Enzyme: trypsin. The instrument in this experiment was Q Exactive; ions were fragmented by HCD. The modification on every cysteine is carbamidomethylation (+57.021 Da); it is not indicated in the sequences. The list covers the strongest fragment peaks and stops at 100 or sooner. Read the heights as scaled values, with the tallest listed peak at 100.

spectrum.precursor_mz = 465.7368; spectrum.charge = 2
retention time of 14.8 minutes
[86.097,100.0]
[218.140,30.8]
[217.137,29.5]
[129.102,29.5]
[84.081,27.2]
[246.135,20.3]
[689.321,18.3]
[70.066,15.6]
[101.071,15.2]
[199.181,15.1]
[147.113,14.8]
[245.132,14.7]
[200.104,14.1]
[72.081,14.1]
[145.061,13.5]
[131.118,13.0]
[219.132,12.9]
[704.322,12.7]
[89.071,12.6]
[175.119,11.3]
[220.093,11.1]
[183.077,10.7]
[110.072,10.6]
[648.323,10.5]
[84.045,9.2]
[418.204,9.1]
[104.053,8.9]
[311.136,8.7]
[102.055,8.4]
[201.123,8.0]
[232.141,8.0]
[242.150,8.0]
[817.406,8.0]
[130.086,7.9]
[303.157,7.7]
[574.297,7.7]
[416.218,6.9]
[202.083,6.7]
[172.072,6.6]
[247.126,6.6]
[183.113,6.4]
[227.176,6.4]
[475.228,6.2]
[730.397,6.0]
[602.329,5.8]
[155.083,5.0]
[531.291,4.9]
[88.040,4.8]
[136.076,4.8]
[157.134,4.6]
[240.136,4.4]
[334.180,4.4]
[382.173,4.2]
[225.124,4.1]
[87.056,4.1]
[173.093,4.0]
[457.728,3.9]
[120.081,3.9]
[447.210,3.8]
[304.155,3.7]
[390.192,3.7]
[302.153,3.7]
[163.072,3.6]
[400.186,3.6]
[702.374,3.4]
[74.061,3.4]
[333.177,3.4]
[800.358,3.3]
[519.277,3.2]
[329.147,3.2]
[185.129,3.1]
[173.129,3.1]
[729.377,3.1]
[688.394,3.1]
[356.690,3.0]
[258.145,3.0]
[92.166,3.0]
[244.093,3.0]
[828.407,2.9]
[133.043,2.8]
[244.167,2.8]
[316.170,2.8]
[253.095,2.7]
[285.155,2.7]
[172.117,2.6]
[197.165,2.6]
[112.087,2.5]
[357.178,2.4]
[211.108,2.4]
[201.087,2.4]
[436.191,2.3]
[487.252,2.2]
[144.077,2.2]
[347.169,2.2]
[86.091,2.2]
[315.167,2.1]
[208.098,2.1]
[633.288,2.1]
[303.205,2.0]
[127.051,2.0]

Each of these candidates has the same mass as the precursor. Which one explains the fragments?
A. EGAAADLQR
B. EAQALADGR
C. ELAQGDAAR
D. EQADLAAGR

Candidate B, EAQALADGR. Matched b and y ions: 5 for A, 10 for B, 1 for C and 4 for D.

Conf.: very strong
What each peak is: 175.119: y1+ +R, 232.141: y2+ +G, 347.169: y3+ +D, 418.204: y4+ +A, 531.291: y5+ +L, 602.329: y6+ +A, 730.397: y7+ +Q, 201.087: b2+ +EA, 329.147: b3+ +Q, 400.186: b4+ +A, 356.690: y7-H2O++, 357.178: y7-NH3++, 183.077: b2-H2O+, 311.136: b3-H2O+, 382.173: b4-H2O+, 102.055: a1+, 173.093: a2+, 244.093: int ADG, 84.045: immonium E-H2O, 86.097: immonium L/I, 88.040: immonium D, 101.071: immonium Q, 112.087: immonium R-NH3